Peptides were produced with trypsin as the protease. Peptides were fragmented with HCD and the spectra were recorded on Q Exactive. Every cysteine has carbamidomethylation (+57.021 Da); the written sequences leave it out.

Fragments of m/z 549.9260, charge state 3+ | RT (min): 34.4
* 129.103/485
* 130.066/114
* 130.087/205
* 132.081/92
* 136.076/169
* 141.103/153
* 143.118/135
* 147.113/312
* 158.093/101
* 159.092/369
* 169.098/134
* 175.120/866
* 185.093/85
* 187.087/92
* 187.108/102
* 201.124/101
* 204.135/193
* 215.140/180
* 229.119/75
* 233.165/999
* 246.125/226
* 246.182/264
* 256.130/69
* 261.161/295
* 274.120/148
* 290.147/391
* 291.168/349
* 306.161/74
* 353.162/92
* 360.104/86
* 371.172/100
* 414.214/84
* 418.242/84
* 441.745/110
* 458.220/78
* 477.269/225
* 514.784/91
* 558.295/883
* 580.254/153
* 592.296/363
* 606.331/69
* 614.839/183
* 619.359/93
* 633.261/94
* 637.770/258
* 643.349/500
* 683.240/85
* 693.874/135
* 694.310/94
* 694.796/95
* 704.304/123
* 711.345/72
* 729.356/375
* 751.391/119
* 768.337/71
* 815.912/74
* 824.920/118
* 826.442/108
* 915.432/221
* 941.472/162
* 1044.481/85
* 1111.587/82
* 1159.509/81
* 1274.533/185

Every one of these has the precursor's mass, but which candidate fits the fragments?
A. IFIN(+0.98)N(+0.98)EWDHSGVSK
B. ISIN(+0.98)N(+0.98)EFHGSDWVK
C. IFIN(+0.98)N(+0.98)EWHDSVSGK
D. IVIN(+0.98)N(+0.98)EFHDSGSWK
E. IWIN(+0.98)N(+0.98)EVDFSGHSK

IFIN(+0.98)N(+0.98)EWHDSVSGK, labeled C. b and y ions matched in the spectrum: 12 for A, 3 for B, 15 for C, 1 for D and 1 for E.

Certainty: 99%
Fragment annotation: 129.103 y1-H2O | 130.087 y1-NH3 | 147.113 y1 | 159.092 imm W | 187.108 y2-NH3 | 204.135 y2 | 233.165 a2 | 261.161 b2 | 291.168 y3 | 360.104 internal N(+0.98)N(+0.98)E | 458.220 y8^2 | 477.269 y5 | 580.254 y10^2 | 592.296 y6 | 637.770 y11^2 | 694.310 y12^2 | 711.345 y7-H2O | 729.356 y7 | 915.432 y8 | 1044.481 y9 | 1159.509 y10 | 1274.533 y11